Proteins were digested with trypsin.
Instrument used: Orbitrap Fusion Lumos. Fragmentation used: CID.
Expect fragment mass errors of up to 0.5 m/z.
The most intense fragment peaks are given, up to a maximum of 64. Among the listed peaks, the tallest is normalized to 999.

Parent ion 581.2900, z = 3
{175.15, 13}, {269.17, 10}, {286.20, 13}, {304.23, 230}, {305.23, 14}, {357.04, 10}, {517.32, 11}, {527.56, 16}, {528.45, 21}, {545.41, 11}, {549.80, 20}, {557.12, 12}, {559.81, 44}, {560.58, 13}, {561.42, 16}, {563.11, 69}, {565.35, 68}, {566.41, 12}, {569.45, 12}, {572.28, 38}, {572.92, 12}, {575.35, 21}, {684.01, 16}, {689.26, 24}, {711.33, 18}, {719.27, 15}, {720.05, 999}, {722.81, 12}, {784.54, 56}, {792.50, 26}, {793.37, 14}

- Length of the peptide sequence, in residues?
  Number of residues: 13.

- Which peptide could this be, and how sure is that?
  [+229.1629]-C[+57.0215]GQNPLRGPNDER - high

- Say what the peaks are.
  304.23 = y2; 528.45 = b7++; 689.26 = b4; 720.05 = b11++; 784.54 = b12++

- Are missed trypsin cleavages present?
  Yes, 1: after R7.

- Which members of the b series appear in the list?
  b4, b7, b11 and b12.

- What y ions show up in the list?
  y2.